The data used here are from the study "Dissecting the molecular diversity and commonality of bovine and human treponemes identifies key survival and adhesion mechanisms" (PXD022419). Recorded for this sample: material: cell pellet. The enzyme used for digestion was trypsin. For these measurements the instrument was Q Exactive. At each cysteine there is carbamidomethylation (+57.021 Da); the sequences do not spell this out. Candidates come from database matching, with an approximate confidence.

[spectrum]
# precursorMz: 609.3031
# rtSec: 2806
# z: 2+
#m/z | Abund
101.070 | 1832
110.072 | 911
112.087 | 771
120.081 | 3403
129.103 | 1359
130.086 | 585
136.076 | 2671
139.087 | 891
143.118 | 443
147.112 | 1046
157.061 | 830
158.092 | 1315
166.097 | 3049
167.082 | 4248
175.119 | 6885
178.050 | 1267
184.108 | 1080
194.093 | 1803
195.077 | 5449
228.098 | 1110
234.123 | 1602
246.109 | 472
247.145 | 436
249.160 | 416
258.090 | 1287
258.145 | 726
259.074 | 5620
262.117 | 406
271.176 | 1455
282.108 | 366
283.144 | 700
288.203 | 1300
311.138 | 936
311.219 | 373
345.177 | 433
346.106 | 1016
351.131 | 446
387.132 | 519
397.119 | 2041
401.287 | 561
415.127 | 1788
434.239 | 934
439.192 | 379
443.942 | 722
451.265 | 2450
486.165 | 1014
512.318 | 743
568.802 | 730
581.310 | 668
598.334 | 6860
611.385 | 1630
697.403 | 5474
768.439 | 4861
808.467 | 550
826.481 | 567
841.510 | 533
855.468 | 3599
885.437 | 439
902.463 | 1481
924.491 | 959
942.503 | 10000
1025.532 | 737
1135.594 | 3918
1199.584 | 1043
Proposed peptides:
  QM(ox)SSAVFYLR: 99%
Chemical formula: C54H84N14O16S; Monoisotopic mass: 1216.5910 Da; Bond coverage: 8 of 9; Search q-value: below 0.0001; Protein match: Sulfide dehydrogenase subunit beta (sudB, A0A0B7GTU7); Protein positions: 9-18
Marked peaks:
* 101.07 = a1
* 112.09 = R-NH3 immonium
* 120.08 = F immonium
* 136.08 = Y immonium
* 158.09 = y1-NH3
* 175.12 = y1
* 228.10 = int. SSA-H2O
* 246.11 = int. SSA
* 247.15 = int. VF
* 258.09 = b2-H2O
* 258.15 = int. SAV
* 259.07 = b2-NH3
* 271.18 = y2-NH3
* 283.14 = int. FY-CO
* 288.20 = y2
* 311.14 = int. FY
* 345.18 = int. SSAV
* 346.11 = b3-NH3
* 434.24 = y3-NH3
* 451.27 = y3
* 581.31 = y4-NH3
* 598.33 = y4
* 697.40 = y5
* 768.44 = y6
* 855.47 = y7
* 924.49 = y8-H2O
* 942.50 = y8
Probably mixed in: IRELVQSVANNSDIIR, charge 3, m/z 609.67; its peaks: y3 401.29, b4 512.32, b5 611.39, b7 826.48, y8 902.46